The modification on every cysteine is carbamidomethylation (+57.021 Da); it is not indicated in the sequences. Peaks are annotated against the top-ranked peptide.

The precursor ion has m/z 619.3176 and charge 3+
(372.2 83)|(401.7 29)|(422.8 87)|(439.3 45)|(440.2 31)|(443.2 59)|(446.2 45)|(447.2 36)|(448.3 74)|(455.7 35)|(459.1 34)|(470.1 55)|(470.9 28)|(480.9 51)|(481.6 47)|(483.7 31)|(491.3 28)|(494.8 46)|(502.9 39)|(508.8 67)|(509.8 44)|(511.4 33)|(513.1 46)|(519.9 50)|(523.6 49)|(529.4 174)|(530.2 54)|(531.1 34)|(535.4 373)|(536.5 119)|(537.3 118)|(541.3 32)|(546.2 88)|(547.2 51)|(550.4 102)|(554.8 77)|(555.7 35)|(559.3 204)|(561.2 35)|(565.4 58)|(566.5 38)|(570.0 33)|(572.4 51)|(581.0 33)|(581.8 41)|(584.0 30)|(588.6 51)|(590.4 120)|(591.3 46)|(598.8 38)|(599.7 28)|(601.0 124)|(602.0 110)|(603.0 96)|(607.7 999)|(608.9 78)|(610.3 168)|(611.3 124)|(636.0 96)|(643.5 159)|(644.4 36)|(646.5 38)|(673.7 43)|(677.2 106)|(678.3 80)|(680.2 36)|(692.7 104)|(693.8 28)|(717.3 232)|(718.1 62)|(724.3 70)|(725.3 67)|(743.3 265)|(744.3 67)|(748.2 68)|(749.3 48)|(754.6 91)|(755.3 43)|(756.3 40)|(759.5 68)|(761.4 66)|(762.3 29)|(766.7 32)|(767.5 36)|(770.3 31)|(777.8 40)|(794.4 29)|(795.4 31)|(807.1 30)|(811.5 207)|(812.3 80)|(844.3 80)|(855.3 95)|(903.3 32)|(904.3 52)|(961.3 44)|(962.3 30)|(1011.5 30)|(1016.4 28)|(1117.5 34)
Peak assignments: 459.1 [y4], 535.4 [y15-H2O(3+)], 546.2 [y5], 590.4 [b11(2+)], 677.2 [y6], 680.2 [b6], 717.3 [y13(2+)], 748.2 [y7], 811.5 [y15(2+)], 855.3 [b16(2+) or y16(2+)], 961.3 [b9], 962.3 [b9 isotope]
Call: FSTSTRPAIFAMSNPTK
Probability: 99%
PTMs: none
Elemental formula: C82H130N22O25S
Monoisotopic mass: 1854.9298 Da
Error: +0.6 ppm
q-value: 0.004
Neutral mass: 1854.931 Da
Stretches of unproven order: F1-S2, T3-S4, T5-R6, P7-I9, N14-K17

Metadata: Proteins were proteolysed with trypsin. MS2 fragmentation method: CID. Expect fragment mass errors of up to 0.5 m/z.